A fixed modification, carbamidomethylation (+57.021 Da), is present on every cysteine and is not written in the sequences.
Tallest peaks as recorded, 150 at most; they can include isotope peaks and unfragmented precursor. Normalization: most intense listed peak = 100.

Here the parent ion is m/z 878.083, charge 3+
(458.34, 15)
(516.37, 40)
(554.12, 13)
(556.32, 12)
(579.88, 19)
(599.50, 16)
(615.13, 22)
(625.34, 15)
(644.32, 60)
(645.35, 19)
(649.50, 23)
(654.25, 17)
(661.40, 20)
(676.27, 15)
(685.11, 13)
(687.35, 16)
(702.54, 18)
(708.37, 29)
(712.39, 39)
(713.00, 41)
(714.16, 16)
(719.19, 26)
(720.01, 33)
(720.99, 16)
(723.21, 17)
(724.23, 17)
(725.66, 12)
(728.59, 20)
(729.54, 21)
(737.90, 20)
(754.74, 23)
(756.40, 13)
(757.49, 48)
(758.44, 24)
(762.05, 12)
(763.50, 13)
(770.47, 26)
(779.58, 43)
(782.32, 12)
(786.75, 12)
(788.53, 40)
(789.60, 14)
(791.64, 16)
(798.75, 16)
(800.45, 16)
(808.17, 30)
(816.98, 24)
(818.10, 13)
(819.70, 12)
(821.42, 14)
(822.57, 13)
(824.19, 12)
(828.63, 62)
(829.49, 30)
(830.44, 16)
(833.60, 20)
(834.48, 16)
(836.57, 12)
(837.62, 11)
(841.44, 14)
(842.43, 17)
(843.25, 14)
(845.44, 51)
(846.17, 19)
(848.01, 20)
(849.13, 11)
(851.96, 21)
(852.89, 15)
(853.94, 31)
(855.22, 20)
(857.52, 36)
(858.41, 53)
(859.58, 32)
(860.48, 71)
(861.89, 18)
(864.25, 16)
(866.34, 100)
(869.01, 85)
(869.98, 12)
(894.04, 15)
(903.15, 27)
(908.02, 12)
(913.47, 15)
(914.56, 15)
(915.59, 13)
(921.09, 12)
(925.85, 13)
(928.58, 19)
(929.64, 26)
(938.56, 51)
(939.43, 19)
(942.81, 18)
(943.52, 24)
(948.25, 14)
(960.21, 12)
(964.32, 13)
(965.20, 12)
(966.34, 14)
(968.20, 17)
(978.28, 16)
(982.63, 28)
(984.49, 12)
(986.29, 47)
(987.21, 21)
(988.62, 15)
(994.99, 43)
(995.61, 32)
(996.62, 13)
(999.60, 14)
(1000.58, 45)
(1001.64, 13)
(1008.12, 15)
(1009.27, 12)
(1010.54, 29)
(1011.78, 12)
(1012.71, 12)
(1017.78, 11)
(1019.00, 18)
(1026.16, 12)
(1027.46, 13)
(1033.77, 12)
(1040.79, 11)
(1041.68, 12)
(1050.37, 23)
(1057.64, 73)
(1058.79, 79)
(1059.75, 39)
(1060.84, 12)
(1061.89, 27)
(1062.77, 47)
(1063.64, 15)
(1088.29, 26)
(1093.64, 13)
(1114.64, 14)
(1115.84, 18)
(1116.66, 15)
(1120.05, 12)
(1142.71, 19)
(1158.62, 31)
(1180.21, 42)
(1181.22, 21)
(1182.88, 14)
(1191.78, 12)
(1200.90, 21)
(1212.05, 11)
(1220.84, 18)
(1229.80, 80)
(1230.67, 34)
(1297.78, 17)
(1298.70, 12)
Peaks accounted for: 516.37 is y4+; 757.49 is y6+ +LQ; 828.63 is y7+ +A; 943.52 is y8+ +D; 1000.58 is y9+ +G; 1057.64 is y10+ +G; 1158.62 is y11+ +T; 702.54 is y14++ +GST; 1200.90 is y24++; 661.40 is b7+; 857.52 is b9+ +PV; 928.58 is b10+ +A; 1114.64 is b11+ +W; 687.35 is b14++ +DGS; 737.90 is b15++ +T; 788.53 is b16++ +T; 816.98 is b17++ +G; 845.44 is b18++ +G; 903.15 is b19++ +D; 994.99 is b21++ +AL; 1180.21 is b24++ +QNQ; 1229.80 is b25++ +V; 982.63 is y9-H2O+; 829.49 is y7+ M+1; 1001.64 is y9+ M+1
Peptide: MTSGAGRPVAWDGSTTGGDALQNQVR
Conf.: 0.99
Elemental formula: C108H174N36O39S; Calculated mass: 2631.2460 Da; Matched intensity: 25%; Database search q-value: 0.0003; Protein: Splicing factor 3A subunit 1 (CHLRE_06g307450v5, A0A2K3DRF1); Neutral mass: 2631.227 Da; Residues the ladder does not order: M1-T2, S3-R7, P8-V9, G13-S14, N23-Q24

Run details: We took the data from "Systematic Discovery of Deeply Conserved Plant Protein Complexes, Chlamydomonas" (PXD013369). Material from Chlamydomonas reinhardtii was analysed. Sample conditions: run type: fraction series; strain: UTEX 2337 (cell wall-less); material: whole cells; extract: nuclear extract (CelLytic PN kit); method: size exclusion fractionation (BioSep-SEC-s4000), Orbitrap Fusion; fraction: 34. The peptides result from digestion with trypsin. Fragment tolerance: 0.5 m/z.